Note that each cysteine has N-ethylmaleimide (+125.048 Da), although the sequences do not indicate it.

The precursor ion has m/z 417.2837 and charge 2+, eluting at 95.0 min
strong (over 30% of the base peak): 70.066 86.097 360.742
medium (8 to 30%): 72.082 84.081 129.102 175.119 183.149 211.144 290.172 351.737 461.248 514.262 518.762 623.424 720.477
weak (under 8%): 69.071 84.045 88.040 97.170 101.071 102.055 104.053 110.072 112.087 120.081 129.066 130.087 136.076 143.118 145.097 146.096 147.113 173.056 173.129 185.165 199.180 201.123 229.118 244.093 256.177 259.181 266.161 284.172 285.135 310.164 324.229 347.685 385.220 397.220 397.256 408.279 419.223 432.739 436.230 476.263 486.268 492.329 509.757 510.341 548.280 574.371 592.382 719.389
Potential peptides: {"LPLILHK": "99%"}
Modifications: none | Precursor error: -0.7 ppm | Backbone bonds with an ion: 6 of 6 | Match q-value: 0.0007 | Source protein: Integrator complex subunit 7 (defl, Q9VT41) | Location: 498-504 | Measured neutral mass: 832.553 Da | Order not fixed by the main ion series: none
Fragment ions:
86.097 → imm L/I
360.742 → y(6)²⁺
70.066 → imm P
183.149 → a(2)
211.144 → b(2)
623.424 → y(5)
84.081 → imm K-NH3
720.477 → y(6)
129.102 → y(1)-H2O
147.113 → y(1)
510.341 → y(4)
110.072 → imm H
284.172 → y(2)
324.229 → b(3)
266.161 → y(2)-H2O
397.256 → y(3)
130.087 → y(1)-NH3
574.371 → int(PLILH)
492.329 → y(4)-H2O
408.279 → precursor-H2O²⁺

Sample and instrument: Organism(s): Drosophila melanogaster. Experimental condition: strain: S2R+; material: cells; genotype: control knockdown (lacZ dsRNA). Protease for the digest: trypsin. Acquisition details: instrument Q Exactive Plus, fragmentation HCD.